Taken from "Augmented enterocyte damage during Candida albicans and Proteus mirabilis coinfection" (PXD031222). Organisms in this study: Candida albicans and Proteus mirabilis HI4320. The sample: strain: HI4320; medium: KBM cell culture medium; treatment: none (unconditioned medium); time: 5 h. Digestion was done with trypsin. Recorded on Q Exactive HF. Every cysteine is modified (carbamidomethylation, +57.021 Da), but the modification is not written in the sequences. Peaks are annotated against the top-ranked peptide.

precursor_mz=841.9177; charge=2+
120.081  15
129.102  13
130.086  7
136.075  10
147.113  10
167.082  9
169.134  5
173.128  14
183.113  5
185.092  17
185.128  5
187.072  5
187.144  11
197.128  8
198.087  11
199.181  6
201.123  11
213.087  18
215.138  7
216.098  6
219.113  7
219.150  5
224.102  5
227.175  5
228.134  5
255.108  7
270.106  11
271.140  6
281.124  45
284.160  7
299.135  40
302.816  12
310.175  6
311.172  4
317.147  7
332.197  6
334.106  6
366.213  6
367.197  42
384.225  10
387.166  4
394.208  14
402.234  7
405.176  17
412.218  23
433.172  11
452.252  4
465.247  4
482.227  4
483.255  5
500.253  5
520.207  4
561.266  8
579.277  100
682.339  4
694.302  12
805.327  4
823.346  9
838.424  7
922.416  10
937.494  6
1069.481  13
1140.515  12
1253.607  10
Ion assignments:
ion	m/z
imm. F	120.081
y1-H2O	129.102
y1-NH3	130.086
imm. Y	136.075
y1	147.113
int. DP-CO	185.092
int. IA	185.128
int. TI-CO	187.144
int. TI-H2O	197.128
b3-H2O	198.087
int. II-CO	199.181
int. DP	213.087
int. TI	215.138
b3	216.098
int. AF	219.113
int. II	227.175
int. PDG	270.106
b4-H2O	299.135
y2	310.175
b4	317.147
int. IAF	332.197
y3	367.197
b5-H2O	412.218
int. PDGY	433.172
y4	482.227
y5-H2O	561.266
y5	579.277
y6	694.302
y7-H2O	805.327
y7	823.346
y8	922.416
y9	1069.481
y10	1140.515
y11	1253.607
Candidate: GGTTIIAFVEDPDGYK (very high, 99%)
Modifications: none; Formula: C76H115N17O26; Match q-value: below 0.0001; Neutral mass: 1681.821 Da; Order not fixed by the main ion series: G1-T3